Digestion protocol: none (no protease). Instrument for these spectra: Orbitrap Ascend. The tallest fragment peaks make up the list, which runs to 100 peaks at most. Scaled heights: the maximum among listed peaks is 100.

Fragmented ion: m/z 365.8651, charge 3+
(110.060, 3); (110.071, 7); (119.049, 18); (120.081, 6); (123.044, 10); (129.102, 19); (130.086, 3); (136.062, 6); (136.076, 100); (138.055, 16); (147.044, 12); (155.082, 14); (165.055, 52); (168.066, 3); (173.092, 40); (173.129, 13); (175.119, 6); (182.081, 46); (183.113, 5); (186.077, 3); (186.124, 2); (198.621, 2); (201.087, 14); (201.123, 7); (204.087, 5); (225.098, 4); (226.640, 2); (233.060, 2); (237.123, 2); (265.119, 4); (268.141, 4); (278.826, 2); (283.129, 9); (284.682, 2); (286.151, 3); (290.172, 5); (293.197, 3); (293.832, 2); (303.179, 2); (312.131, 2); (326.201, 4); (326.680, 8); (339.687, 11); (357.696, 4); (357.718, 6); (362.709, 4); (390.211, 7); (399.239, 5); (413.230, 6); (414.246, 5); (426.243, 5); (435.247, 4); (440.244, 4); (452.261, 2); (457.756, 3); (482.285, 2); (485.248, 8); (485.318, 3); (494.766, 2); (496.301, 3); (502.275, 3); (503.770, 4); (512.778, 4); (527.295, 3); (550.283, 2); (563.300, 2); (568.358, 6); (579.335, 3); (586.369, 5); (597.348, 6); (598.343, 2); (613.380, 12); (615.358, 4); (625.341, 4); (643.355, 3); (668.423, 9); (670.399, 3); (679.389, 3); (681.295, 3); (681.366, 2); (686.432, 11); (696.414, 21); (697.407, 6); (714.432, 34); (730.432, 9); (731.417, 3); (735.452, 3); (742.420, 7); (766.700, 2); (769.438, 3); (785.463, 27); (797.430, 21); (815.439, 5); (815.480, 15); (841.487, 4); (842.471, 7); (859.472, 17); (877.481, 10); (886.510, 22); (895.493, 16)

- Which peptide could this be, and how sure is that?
  AEQRKTVTY, probability 0.99

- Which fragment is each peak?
  imm(Y): 136.076
a2: 173.092
y1: 182.081
b2: 201.087
y2-H2O: 265.119
y2: 283.129
b6++: 357.696
b8++: 457.756
b4: 485.248
RKTV internal: 485.318
y8-H2O++: 503.770
y8++: 512.778
y7: 895.493